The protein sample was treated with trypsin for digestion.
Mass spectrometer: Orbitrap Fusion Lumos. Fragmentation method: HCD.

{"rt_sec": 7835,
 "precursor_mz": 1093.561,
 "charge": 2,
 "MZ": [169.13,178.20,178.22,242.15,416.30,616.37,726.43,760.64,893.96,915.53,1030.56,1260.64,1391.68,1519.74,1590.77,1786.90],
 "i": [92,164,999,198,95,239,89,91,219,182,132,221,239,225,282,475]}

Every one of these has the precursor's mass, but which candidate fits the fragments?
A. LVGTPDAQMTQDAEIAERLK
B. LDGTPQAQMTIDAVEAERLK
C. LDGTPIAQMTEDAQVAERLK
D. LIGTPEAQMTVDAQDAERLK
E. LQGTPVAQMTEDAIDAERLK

E fits best.

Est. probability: 0.99
Ion assignments:
242.15: b_2+
416.30: y_3+
616.37: y_5+
893.96: y_16++
915.53: y_8+
1030.56: y_9+
1260.64: y_11+
1391.68: y_12+
1519.74: y_13+
1590.77: y_14+
1786.90: y_16+